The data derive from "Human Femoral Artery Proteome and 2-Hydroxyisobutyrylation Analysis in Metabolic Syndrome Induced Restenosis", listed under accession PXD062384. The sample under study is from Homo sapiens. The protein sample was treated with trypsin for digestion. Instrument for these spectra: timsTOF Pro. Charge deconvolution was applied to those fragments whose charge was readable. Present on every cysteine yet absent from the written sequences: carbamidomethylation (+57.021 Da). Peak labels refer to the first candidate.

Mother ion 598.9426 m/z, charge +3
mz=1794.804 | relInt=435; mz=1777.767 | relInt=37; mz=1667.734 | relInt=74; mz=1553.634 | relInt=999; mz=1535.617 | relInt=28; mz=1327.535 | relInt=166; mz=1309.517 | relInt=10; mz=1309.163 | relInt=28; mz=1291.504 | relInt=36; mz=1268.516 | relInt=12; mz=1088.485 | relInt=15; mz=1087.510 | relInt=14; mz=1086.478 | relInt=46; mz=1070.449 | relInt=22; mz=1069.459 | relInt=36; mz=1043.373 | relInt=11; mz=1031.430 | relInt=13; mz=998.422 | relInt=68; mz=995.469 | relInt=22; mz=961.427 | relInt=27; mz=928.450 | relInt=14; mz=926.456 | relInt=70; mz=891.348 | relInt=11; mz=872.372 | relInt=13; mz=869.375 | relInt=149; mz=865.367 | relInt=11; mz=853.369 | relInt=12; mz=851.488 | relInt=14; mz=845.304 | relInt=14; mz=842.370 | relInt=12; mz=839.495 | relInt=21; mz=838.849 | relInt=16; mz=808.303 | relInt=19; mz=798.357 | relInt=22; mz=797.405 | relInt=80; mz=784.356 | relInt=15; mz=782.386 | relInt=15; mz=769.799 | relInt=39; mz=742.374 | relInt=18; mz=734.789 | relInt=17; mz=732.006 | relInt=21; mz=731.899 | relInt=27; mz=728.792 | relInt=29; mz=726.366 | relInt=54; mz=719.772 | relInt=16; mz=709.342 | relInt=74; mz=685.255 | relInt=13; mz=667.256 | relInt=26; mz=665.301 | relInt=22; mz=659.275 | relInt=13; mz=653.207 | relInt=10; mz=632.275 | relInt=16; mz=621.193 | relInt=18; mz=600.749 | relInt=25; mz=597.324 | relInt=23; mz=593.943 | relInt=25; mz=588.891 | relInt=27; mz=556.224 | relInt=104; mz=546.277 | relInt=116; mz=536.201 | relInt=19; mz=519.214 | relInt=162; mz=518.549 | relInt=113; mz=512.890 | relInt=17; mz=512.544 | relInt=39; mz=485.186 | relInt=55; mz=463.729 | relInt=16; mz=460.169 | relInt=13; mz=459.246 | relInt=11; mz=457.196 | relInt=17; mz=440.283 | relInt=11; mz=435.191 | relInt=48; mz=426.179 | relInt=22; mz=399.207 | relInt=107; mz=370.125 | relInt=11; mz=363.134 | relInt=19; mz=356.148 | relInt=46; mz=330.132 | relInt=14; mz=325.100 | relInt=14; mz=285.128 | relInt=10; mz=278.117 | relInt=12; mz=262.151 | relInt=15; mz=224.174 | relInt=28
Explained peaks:
* 224.174 = b2-H2O
* 262.151 = y2
* 330.132 = int(EEA)
* 356.148 = int(PEE)
* 399.207 = y3
* 426.179 = y6-H2O++
* 435.191 = y6++
* 463.729 = b8++
* 485.186 = int(PEEE)
* 518.549 = y12+++
* 546.277 = y4
* 556.224 = int(PEEEA)
* 597.324 = b5
* 709.342 = y5
* 726.366 = b6
* 728.792 = y11++
* 797.405 = b7
* 869.375 = y6
* 926.456 = b8
* 998.422 = y7
* 1069.459 = y8
* 1086.478 = b9
* 1309.517 = y10-H2O
* 1327.535 = y10
* 1535.617 = y12-H2O
* 1553.634 = y12
* 1794.804 = parent
Candidate sequences:
* KLPEEEAECYFHSR (very high)
Modified residues: only the fixed ones
Error: +0.9 ppm
Explained intensity: 71%
Backbone bonds with an ion: 11 of 13